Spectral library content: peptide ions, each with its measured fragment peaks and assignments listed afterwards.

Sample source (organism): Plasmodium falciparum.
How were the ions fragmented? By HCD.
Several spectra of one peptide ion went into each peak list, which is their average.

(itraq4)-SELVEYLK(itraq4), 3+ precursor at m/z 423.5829
m/z=102.055, I=18 [imm(E)]; m/z=110.072, I=16; m/z=129.103, I=4; m/z=132.102, I=16; m/z=133.044, I=9; m/z=136.076, I=71 [imm(Y)]
m/z=143.118, I=3; m/z=145.098, I=3; m/z=145.109, I=18 [cleaved tag]; m/z=147.114, I=3; m/z=157.134, I=3; m/z=162.023, I=11
m/z=173.093, I=3; m/z=175.120, I=3; m/z=179.049, I=27; m/z=179.082, I=4; m/z=199.182, I=4; m/z=203.140, I=5
m/z=204.147, I=3 [a1]; m/z=207.078, I=4; m/z=228.184, I=3; m/z=232.142, I=8 [b1]; m/z=237.136, I=8; m/z=244.179, I=3
m/z=246.158, I=4; m/z=246.195, I=6; m/z=247.109, I=4; m/z=247.121, I=5; m/z=249.161, I=5; m/z=265.119, I=3
m/z=265.131, I=11; m/z=274.154, I=9; m/z=289.213, I=4; m/z=291.216, I=100 [y1]; m/z=297.194, I=3; m/z=301.203, I=3
m/z=307.178, I=10; m/z=333.191, I=7 [a2]; m/z=348.238, I=6; m/z=361.186, I=51 [b2]; m/z=387.239, I=5; m/z=404.302, I=46 [y2]
m/z=406.247, I=7; m/z=430.245, I=4; m/z=444.261, I=23; m/z=446.276, I=17 [a3]; m/z=456.272, I=5; m/z=458.276, I=32
m/z=463.267, I=3; m/z=473.285, I=3; m/z=474.271, I=63 [b3]; m/z=515.335, I=6; m/z=543.329, I=10; m/z=545.345, I=4 [a4]
m/z=567.366, I=12 [y3]; m/z=571.363, I=5; m/z=573.341, I=15 [b4]; m/z=593.309, I=5; m/z=600.351, I=3; m/z=620.251, I=3
m/z=626.367, I=13; m/z=678.400, I=5 [y4-H2O]; m/z=696.410, I=3 [y4]; m/z=702.383, I=8 [b5]
Reliability: almost certain